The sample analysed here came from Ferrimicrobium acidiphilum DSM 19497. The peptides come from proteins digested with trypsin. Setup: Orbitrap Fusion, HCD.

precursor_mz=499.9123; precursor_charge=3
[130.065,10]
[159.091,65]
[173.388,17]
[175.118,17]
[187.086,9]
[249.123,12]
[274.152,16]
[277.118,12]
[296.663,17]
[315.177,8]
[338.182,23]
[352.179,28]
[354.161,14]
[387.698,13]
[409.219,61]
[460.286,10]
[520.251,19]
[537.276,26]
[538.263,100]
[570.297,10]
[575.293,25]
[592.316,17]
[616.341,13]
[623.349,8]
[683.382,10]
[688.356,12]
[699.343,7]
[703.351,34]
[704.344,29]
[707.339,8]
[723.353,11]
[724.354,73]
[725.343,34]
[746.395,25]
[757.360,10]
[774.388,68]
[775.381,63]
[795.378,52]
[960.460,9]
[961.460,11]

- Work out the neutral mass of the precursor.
  Using (m/z − 1.00728) × 3, the mass is 1496.715 Da.

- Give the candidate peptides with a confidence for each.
  TGRPYQAWQ[Deamidated]AYR [high]

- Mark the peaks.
  y4 (538.263), b7 (774.388), W immonium (159.091), y3 (409.219), y6 (795.378), b6 (703.351), b6²⁺ (352.179), b5 (575.293), a7 (746.395), y2 (338.182), y4-H2O (520.251), y1 (175.118), y5-NH3²⁺ (354.161), b7²⁺ (387.698), b8 iso1 (961.460), b7-NH3 (757.360), b8 (960.460), b3 (315.177)

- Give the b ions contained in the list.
  b3, b5, b6, b7 and b8.

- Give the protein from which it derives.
  SPBc2 prophage-derived glycosyltransferase SunS (sunS1, A0A0D8FWE2), residues 50 to 61.